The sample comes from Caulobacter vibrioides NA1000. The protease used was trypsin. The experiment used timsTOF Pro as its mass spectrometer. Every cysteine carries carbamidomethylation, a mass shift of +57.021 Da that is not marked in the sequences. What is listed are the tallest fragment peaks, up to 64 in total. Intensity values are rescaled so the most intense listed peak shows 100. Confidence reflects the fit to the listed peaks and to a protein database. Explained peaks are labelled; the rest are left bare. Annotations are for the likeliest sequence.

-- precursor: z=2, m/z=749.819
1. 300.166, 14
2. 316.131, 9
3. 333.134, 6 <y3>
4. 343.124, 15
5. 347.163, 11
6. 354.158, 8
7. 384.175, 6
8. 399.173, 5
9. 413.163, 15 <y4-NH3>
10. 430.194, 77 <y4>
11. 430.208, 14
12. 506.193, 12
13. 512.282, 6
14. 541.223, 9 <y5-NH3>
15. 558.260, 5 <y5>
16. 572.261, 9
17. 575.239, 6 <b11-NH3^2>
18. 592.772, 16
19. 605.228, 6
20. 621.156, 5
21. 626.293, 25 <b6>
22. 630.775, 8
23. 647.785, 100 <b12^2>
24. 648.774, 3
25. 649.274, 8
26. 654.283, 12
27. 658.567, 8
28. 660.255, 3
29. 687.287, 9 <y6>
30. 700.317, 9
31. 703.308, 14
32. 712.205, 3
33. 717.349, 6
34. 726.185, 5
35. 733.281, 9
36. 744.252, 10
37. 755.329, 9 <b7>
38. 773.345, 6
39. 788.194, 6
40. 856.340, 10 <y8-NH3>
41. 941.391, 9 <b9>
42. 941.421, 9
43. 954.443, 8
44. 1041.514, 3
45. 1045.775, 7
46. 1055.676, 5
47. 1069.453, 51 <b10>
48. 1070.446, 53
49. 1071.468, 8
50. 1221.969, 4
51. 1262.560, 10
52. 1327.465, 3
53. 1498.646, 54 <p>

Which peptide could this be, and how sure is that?
DDRPAAEGEQPQGE 0.99

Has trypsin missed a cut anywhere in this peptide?
Count: 0.